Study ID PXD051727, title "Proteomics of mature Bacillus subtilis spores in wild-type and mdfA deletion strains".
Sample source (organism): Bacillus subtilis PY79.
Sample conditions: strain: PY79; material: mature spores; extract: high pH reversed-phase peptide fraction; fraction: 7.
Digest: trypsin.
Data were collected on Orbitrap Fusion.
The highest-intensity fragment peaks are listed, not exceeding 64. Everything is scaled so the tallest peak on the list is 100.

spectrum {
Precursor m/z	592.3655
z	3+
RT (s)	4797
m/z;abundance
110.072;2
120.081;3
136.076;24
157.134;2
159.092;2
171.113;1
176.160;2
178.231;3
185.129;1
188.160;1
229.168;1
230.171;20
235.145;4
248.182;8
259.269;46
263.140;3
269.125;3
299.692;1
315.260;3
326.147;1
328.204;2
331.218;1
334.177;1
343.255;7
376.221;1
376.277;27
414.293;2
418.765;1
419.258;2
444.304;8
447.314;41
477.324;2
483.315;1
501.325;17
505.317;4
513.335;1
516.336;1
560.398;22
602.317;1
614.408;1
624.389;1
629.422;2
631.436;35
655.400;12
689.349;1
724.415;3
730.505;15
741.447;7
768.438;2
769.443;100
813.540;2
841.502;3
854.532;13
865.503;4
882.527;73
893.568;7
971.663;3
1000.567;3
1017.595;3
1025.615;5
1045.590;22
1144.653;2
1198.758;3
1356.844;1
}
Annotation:
376.277: y1
447.314: y2
560.398: y3
631.436: y4
730.505: y5
893.568: y6
343.255: b1
444.304: b2
501.325: b3
655.400: b5
769.443: b6
882.527: b7
1045.590: b8
1144.653: b9
614.408: y4-NH3
483.315: b3-H2O
865.503: b7-NH3
315.260: a1
741.447: a6
854.532: a7
1017.595: a8
157.134: internal AL-CO
171.113: internal VA
185.129: internal AL
235.145: internal YV-CO
263.140: internal YV
269.125: internal PGN
326.147: internal GPGN
334.177: internal YVA
376.221: internal IYV
136.076: Imm-Y
230.171: tag ion
Proposed peptide: (+229.16)-ITGPGNIYVALAK(+229.16) (prob. 99%)
PTMs: a TMT 6/10/11-plex tag on the N-terminus and a TMT 6/10/11-plex tag on K13 | Molecular formula: C77[13C]8H141N17[15N]2O21 | Monoisotopic mass: 1774.0759 Da | Error: -0.7 ppm | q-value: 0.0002 | Source protein: Histidinol dehydrogenase (hisD, O34651) | Species: Bacillus subtilis | Neutral mass: 1774.075 Da